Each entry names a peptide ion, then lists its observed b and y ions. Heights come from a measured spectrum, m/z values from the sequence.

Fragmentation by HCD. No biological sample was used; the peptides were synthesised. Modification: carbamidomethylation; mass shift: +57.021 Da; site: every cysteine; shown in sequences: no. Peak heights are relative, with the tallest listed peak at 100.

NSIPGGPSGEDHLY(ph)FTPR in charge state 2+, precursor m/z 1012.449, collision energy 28
> 202.082=5 (b2)
> 272.172=3 (y2)
> 315.166=8 (b3)
> 373.219=2 (y3)
> 520.288=2 (y4)
> 749.822=4 (y12(2+))
> 763.317=2 (y5)
> 778.332=6 (y13(2+))
> 806.843=5 (y14(2+))
> 855.370=100 (y15(2+))
> 876.402=2 (y6)
> 911.912=6 (y16(2+))
> 955.428=1 (y17(2+))
> 1013.460=5 (y7)
> 1128.487=3 (y8)
> 1314.551=2 (y10)
> 1498.636=2 (y12)
> 1612.679=2 (y14)
> 1709.732=13 (y15)

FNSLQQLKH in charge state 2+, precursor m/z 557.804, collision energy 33
> 156.077=100 (y1)
> 262.119=48 (b2)
> 284.172=18 (y2)
> 349.151=23 (b3)
> 383.732=3 (y6(2+))
> 397.256=13 (y3)
> 427.248=11 (y7(2+))
> 462.235=3 (b4)
> 484.270=20 (y8(2+))
> 525.314=13 (y4)
> 590.293=3 (b5)
> 653.373=25 (y5)
> 718.352=3 (b6)
> 766.457=18 (y6)
> 853.489=49 (y7)
> 967.532=15 (y8)

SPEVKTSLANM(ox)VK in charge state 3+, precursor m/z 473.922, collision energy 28
> 147.113=13 (y1)
> 185.092=45 (b2)
> 246.181=6 (y2)
> 289.652=6 (y5(2+))
> 314.135=19 (b3)
> 321.676=6 (b6(2+))
> 346.194=6 (y6(2+))
> 365.193=3 (b7(2+))
> 393.217=6 (y3)
> 413.203=10 (b4)
> 504.281=29 (y9(2+))
> 507.260=45 (y4)
> 553.816=32 (y10(2+))
> 578.297=100 (y5)
> 587.792=3 (b11(2+))
> 618.337=87 (y11(2+))
> 642.346=6 (b6)
> 666.863=45 (y12(2+))
> 691.381=23 (y6)
> 729.378=10 (b7)
> 778.413=26 (y7)
> 879.460=32 (y8)
> 1007.555=6 (y9)

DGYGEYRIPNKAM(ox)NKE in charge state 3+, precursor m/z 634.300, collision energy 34
> 148.060=22 (y1)
> 173.056=19 (b2)
> 276.155=22 (y2)
> 336.119=15 (b3)
> 390.198=15 (y3)
> 393.140=7 (b4)
> 474.234=7 (y8(2+))
> 537.234=11 (y4)
> 608.271=19 (y5)
> 608.827=7 (y10(2+))
> 682.833=4 (b12(2+))
> 690.359=33 (y11(2+))
> 754.880=15 (y12(2+))
> 783.391=100 (y13(2+))
> 813.372=4 (b14(2+))
> 841.348=15 (b7)
> 850.409=4 (y7)
> 864.922=11 (y14(2+))
> 947.461=15 (y8)
> 954.432=7 (b8)

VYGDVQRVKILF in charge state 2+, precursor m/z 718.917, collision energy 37
> 166.086=22 (y1)
> 263.139=33 (b2)
> 279.170=25 (y2)
> 320.160=8 (b3)
> 435.187=16 (b4)
> 520.349=4 (y4)
> 523.293=2 (b9(2+))
> 534.256=3 (b5)
> 579.835=24 (b10(2+))
> 587.851=3 (y10(2+))
> 636.377=7 (b11(2+))
> 662.314=2 (b6)
> 669.382=3 (y11(2+))
> 775.519=8 (y6)
> 818.416=31 (b7)
> 903.577=15 (y7)
> 917.484=14 (b8)
> 1002.646=33 (y8)
> 1045.579=60 (b9)
> 1117.673=14 (y9)
> 1158.663=11 (b10)
> 1174.694=100 (y10)
> 1337.758=26 (y11)

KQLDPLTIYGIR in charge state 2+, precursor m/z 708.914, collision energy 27
> 175.119=4 (y1)
> 257.161=12 (b2)
> 370.245=16 (b3)
> 485.272=60 (b4)
> 508.288=8 (y4)
> 621.372=4 (y5)
> 644.867=8 (y11(2+))
> 722.420=8 (y6)
> 932.556=100 (y8)
> 1047.583=28 (y9)
> 1160.667=40 (y10)
> 1288.726=16 (y11)

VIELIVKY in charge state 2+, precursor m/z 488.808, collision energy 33
> 182.081=25 (y1)
> 213.160=71 (b2)
> 310.176=100 (y2)
> 342.202=30 (b3)
> 409.245=48 (y3)
> 455.286=46 (b4)
> 522.329=20 (y4)
> 568.370=9 (b5)
> 635.413=27 (y5)
> 764.455=76 (y6)
> 877.539=18 (y7)

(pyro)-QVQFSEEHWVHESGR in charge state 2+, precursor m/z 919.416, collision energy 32
> 175.119=10 (y1)
> 211.108=12 (b2)
> 232.140=9 (y2)
> 319.172=42 (y3)
> 339.166=100 (b3)
> 435.714=2 (y7(2+))
> 448.215=33 (y4)
> 486.235=25 (b4)
> 504.244=15 (y8(2+))
> 568.765=5 (y9(2+))
> 573.267=9 (b5)
> 585.274=91 (y5)
> 633.286=4 (y10(2+))
> 676.803=12 (y11(2+))
> 684.342=60 (y6)
> 702.309=3 (b6)
> 750.337=11 (y12(2+))
> 814.366=3 (y13(2+))
> 831.352=3 (b7)
> 832.360=2 (b14(2+))
> 870.422=58 (y7)
> 968.411=29 (b8)
> 1007.481=38 (y8)
> 1136.523=17 (y9)
> 1154.490=13 (b9)
> 1253.559=12 (b10)
> 1265.566=10 (y10)
> 1352.598=19 (y11)
> 1390.617=4 (b11)
> 1499.666=8 (y12)
> 1519.660=3 (b12)

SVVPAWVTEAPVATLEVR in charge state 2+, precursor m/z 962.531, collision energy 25
> 175.119=2 (y1)
> 187.108=6 (b2)
> 286.176=6 (b3)
> 617.362=2 (y5)
> 640.345=10 (b6)
> 735.901=2 (y13(2+))
> 739.414=10 (b7)
> 819.946=100 (y15(2+))
> 840.461=2 (b8)
> 869.480=18 (y16(2+))
> 884.520=28 (y8)
> 955.557=18 (y9)
> 969.504=2 (b9)
> 1040.541=6 (b10)
> 1084.600=11 (y10)
> 1185.647=35 (y11)
> 1284.716=21 (y12)
> 1470.795=7 (y13)
> 1638.885=8 (y15)

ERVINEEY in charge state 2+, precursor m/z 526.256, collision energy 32
> 182.081=100 (y1)
> 286.151=9 (b2)
> 306.677=2 (b5(2+))
> 311.124=2 (y2)
> 371.198=5 (b6(2+))
> 385.219=10 (b3)
> 498.303=32 (b4)
> 612.346=46 (b5)
> 741.389=98 (b6)
> 870.432=100 (b7)

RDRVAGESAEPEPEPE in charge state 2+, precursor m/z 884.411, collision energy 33
> 148.060=2 (y1)
> 245.113=92 (y2)
> 272.135=19 (b2)
> 374.156=1 (y3)
> 428.236=2 (b3)
> 436.223=1 (b8(2+))
> 471.209=25 (y4)
> 471.741=3 (b9(2+))
> 536.263=26 (b10(2+))
> 584.789=7 (b11(2+))
> 600.251=1 (y5)
> 649.310=78 (b12(2+))
> 655.363=3 (b6)
> 697.304=19 (y6)
> 697.837=10 (b13(2+))
> 762.358=100 (b14(2+))
> 784.406=5 (b7)
> 810.884=6 (b15(2+))
> 942.475=4 (b9)
> 1071.518=17 (b10)
> 1297.613=10 (b12)
> 1496.686=5 (y14)
> 1523.708=3 (b14)

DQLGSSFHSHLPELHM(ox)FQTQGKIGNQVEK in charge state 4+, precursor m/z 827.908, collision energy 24
> 244.093=57 (b2)
> 357.177=14 (b3)
> 605.286=14 (b11(2+))
> 700.690=36 (y18(3+))
> 812.412=50 (y14(2+))
> 936.801=7 (y24(3+))
> 937.483=7 (y16(2+))
> 965.812=14 (y25(3+))
> 984.819=100 (y26(3+))
> 1022.514=71 (y27(3+))
> 1050.531=36 (y18(2+))
> 1209.565=7 (b11)